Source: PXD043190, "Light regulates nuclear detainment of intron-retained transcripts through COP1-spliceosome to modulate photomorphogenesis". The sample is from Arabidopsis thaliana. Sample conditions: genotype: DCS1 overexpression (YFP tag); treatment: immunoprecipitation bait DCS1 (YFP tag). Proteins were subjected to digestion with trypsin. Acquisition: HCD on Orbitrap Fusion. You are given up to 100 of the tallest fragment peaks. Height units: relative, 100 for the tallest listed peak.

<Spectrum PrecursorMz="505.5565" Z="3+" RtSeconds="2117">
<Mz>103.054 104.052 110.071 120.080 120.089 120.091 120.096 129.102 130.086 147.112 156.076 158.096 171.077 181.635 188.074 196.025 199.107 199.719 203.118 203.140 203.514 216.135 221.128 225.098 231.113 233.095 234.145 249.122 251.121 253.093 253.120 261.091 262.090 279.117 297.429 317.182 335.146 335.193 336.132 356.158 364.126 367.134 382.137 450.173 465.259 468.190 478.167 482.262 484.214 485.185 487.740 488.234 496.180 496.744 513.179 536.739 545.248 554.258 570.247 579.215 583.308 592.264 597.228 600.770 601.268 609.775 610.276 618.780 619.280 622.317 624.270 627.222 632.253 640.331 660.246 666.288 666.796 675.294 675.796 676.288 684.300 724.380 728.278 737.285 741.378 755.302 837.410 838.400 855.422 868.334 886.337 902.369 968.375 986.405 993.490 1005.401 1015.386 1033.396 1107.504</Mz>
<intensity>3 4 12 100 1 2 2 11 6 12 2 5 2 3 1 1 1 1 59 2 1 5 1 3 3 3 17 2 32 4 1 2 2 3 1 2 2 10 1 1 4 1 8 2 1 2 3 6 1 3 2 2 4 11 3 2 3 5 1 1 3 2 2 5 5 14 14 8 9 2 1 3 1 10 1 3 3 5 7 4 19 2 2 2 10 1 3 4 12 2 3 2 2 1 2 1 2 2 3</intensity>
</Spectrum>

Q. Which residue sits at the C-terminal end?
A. Lysine, symbol K.

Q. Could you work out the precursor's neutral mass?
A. Take the m/z, subtract 1.00728, multiply what remains by 3, and you get 1513.648 Da.

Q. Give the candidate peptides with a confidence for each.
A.
1) FMEDHNTGTFTSK - almost certain

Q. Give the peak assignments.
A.
mz,ion
120.080,imm(F)
251.121,a(2)
684.300,y(12)(2+)
234.145,y(2)
610.276,y(11)-H2O(2+) 13C
609.775,y(11)-H2O(2+)
110.071,imm(H)
855.422,y(8)
147.112,y(1)
496.744,y(9)(2+)
129.102,y(1)-H2O
640.331,y(6)
741.378,y(7)
335.193,y(3)
619.280,y(11)(2+) 13C
618.780,y(11)(2+)
382.137,int EDH
675.796,y(12)-H2O(2+) 13C
482.262,y(4)
130.086,y(1)-NH3
216.135,y(2)-H2O
675.294,y(12)-H2O(2+)
554.258,y(10)(2+)
838.400,y(8)-NH3
253.093,int DH
364.126,int EDH-H2O
104.052,imm(M)
496.180,int EDHN
583.308,y(5)
279.117,b(2)
545.248,y(10)-H2O(2+)
837.410,y(8)-H2O
513.179,int MEDH
1107.504,y(10)
231.113,int TF-H2O
225.098,int DH-CO
233.095,int ME-CO
261.091,int ME
317.182,y(3)-H2O
488.234,y(9)-NH3(2+)
622.317,y(6)-H2O
487.740,y(9)-H2O(2+)
1033.396,b(9)
249.122,int TF
632.253,a(5)
660.246,b(5)
367.134,int DHN
221.128,int TF-CO

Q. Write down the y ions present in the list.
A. y1, y2, y3, y4, y5, y6, y7, y8, y9, y10, y11 and y12.